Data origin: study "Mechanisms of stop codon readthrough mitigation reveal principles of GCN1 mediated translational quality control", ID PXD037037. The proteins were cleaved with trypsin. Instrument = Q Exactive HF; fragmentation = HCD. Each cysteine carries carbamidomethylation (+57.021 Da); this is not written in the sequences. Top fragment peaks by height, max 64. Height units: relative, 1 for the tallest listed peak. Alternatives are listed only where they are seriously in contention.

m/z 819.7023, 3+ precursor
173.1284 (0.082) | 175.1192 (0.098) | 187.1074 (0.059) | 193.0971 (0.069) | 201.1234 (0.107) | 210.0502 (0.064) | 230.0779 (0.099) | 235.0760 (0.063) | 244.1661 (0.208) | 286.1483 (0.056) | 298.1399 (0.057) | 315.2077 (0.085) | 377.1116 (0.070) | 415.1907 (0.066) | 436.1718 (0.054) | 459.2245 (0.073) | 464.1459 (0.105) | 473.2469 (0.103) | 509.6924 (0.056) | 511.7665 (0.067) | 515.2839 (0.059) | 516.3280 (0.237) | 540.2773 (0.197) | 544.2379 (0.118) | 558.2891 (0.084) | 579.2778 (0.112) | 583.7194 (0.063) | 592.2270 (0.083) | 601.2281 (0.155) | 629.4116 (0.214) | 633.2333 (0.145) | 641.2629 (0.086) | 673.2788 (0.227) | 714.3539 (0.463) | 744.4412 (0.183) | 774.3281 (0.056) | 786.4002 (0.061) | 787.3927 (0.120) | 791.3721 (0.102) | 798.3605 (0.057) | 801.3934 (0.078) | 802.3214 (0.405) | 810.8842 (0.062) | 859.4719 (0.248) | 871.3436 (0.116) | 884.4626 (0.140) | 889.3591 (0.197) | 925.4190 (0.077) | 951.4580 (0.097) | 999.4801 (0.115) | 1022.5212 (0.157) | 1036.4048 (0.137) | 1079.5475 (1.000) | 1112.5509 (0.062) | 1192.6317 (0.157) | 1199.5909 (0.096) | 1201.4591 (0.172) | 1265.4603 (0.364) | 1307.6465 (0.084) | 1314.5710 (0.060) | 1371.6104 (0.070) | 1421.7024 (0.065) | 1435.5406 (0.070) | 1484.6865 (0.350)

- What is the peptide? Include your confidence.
  REEEEESM(ox)NDIGYDDLGGVRK, very high, 99%

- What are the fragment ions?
  1079.55: y10, 802.32: b6, 1265.46: b10, 859.47: y8, 516.33: y5, 673.28: b5, 629.41: y6, 540.28: y10(2+), 889.36: b7, 744.44: y7, 1201.46: b10-CH4SO, 1022.52: y9, 1192.63: y11, 633.23: b10(2+), 1036.40: b8, 544.24: b4, 871.34: b7-H2O, 464.15: internal-SM(ox)ND, 230.08: internal-ND, 315.21: y6(2+), 1307.65: y12, 377.11: internal-M(ox)ND, 1435.54: b12, 511.77: y9(2+), 415.19: b3, 1421.70: y13, 235.08: internal-SM(ox), 509.69: b8-H2O(2+), 286.15: b2, 774.33: a6, 436.17: b7-H2O(2+)